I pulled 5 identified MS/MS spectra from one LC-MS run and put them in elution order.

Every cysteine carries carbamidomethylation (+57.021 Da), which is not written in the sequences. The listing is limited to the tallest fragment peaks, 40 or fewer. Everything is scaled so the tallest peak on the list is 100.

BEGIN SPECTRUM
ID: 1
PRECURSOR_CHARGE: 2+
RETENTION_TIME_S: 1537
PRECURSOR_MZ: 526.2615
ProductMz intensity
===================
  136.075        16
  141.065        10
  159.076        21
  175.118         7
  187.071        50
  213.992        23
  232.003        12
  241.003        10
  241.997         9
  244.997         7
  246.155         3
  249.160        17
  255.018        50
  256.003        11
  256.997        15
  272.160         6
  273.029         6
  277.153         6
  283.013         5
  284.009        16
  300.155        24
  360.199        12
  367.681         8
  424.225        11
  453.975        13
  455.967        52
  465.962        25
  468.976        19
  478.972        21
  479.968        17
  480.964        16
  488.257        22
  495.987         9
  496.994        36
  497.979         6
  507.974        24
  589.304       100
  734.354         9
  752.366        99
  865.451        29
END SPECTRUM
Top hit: GELYTQNAR - 99%
Intensity explained: 52%
Annotated peaks:
y5 589.304
y6 752.366
b2 187.071
y7 865.451
b3 300.155
y4 488.257
a2 159.076
internal-LY-CO 249.160
immonium Y 136.075
y3 360.199
y7-H2O²⁺ 424.225
y6-H2O 734.354
y6-H2O²⁺ 367.681
y1 175.118
internal-LY 277.153
a3 272.160
y2 246.155

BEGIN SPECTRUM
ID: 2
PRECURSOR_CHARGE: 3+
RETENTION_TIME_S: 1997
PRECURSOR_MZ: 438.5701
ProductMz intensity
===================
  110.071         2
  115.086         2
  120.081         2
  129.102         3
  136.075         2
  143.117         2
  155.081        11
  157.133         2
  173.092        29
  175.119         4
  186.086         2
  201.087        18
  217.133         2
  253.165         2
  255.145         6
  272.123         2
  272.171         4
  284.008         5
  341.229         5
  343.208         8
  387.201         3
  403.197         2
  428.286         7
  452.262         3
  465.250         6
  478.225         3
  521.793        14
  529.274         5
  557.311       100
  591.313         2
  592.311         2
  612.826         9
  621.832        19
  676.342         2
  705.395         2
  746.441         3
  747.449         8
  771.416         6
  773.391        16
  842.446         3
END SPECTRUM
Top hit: AEALRPFGEAPR - 99%
Intensity explained: 78%
Annotated peaks:
y10²⁺ 557.311
a2 173.092
y11²⁺ 621.832
b2 201.087
y7 773.391
y9²⁺ 521.793
y11-H2O²⁺ 612.826
y3 343.208
y2-NH3 255.145
y8²⁺ 465.250
y5 529.274
internal-ALR 341.229
y2 272.171
y1 175.119
b8 842.446
y7²⁺ 387.201
b3 272.123
y6 676.342
immonium F 120.081

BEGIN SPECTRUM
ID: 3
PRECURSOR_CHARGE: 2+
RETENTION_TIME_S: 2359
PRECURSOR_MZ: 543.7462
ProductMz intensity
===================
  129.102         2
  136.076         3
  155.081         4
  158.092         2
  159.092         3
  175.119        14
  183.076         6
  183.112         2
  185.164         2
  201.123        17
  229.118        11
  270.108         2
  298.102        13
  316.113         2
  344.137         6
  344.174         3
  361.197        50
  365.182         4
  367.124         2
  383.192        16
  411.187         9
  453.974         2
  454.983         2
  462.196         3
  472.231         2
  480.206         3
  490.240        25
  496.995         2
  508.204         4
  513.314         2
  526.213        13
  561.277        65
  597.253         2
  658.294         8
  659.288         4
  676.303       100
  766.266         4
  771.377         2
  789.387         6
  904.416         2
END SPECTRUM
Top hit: (pyro)-QADLDAEWR - 99%
Intensity explained: 90%
Annotated peaks:
y5 676.303
y4 561.277
y2 361.197
y3 490.240
internal-DL-CO 201.123
a4 383.192
y1 175.119
b3 298.102
b5 526.213
internal-DL 229.118
b4 411.187
y5-H2O 658.294
b2 183.076
y6 789.387
a2 155.081
b5-H2O 508.204
immonium W 159.092
y2-NH3 344.174
y3-H2O 472.231
b6 597.253
y1-NH3 158.092
y7 904.416
a3 270.108
internal-DAE 316.113
y6-H2O 771.377

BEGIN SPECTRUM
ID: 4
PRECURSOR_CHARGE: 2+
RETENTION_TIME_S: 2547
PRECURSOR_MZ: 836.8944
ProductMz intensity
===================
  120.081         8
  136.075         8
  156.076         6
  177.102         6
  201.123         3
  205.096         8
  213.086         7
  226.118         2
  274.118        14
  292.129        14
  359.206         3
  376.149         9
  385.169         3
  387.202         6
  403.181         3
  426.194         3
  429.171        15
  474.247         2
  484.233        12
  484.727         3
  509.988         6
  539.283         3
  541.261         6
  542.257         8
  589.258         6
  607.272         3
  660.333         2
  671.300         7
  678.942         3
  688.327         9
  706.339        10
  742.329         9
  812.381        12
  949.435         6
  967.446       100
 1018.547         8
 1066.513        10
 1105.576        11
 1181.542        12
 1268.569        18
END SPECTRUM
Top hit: GFSLSDVPQAEISGEH - 99%
Intensity explained: 77%
Annotated peaks:
y9 967.446
y12 1268.569
y4 429.171
b3 292.129
b3-H2O 274.118
y11 1181.542
y9²⁺ 484.233
y10 1066.513
b7 706.339
b7-H2O 688.327
y7 742.329
b2 205.096
y5 542.257
immonium F 120.081
y6 671.300
b6-H2O 589.258
b4-H2O 387.202
y9-H2O 949.435
y1 156.076
a2 177.102
internal-SLSD 403.181
b6 607.272
internal-SL 201.123
internal-PQAEI 539.283
internal-PQ 226.118

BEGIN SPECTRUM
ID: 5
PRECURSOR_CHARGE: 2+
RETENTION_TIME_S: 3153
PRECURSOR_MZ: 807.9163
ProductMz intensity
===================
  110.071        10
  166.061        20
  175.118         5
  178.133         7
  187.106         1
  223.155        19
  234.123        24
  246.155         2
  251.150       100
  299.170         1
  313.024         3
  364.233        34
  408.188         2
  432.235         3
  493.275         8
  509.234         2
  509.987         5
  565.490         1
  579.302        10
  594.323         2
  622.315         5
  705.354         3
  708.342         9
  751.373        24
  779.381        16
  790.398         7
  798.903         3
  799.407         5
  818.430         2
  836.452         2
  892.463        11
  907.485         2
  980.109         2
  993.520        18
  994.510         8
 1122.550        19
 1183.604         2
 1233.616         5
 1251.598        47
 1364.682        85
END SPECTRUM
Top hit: LHLEETLAEFWAR - 99%
Intensity explained: 84%
Annotated peaks:
b2 251.150
y11 1364.682
y10 1251.598
b3 364.233
y12²⁺ 751.373
y9 1122.550
a2 223.155
y8 993.520
y6 779.381
y7 892.463
immonium H 110.071
y4 579.302
y5 708.342
b4 493.275
p-NH3²⁺ 799.407
b5 622.315
y1 175.118
p-H2O²⁺ 798.903
y3 432.235
b6-H2O 705.354
b8 907.485
y2 246.155
b7-H2O 818.430
b7 836.452
b10 1183.604
internal-HLEE 509.234
a5 594.323

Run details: Sample species: Homo sapiens. Fragmentation technique: HCD.